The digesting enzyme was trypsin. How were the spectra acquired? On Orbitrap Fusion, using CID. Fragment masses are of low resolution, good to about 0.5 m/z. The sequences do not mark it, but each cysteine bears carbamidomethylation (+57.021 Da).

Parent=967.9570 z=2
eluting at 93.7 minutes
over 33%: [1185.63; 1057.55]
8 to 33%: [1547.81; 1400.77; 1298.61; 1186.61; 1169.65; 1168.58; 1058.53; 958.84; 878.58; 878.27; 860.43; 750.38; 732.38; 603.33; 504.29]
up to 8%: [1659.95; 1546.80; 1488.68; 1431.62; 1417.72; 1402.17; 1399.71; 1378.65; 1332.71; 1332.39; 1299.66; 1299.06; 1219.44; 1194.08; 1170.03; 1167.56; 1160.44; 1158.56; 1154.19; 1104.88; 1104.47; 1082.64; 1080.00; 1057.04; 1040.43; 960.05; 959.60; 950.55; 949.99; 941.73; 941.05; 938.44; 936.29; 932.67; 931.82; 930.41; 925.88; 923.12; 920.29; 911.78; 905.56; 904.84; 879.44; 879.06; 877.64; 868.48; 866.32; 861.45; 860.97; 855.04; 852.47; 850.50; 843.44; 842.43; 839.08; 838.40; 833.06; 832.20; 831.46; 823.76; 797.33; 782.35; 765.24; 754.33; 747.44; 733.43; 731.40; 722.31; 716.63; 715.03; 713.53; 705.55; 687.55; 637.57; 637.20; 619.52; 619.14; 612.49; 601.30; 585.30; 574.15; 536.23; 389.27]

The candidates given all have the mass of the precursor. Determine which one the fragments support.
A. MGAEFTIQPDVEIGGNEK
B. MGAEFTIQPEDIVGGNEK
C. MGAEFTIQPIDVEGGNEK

Candidate B.

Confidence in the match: 99%
Peak assignments: [(504.29, "y5"), (603.33, "y6"), (831.46, "y8"), (1057.55, "y10"), (1185.63, "y11"), (1298.61, "y12"), (1399.71, "y13"), (1546.80, "y14"), (838.40, "y15++"), (389.27, "b4"), (536.23, "b5"), (637.20, "b6"), (750.38, "b7"), (878.58, "b8"), (1104.47, "b10"), (1332.71, "b12"), (1431.62, "b13"), (1488.68, "b14"), (585.30, "y6-H2O"), (1167.56, "y11-H2O"), (1168.58, "y11-NH3"), (732.38, "b7-H2O"), (860.43, "b8-H2O"), (722.31, "a7"), (850.50, "a8"), (958.84, "precursor-H2O++"), (733.43, "b7-H2O isotope"), (1058.53, "y10 isotope"), (1169.65, "y11-NH3 isotope"), (1186.61, "y11 isotope")]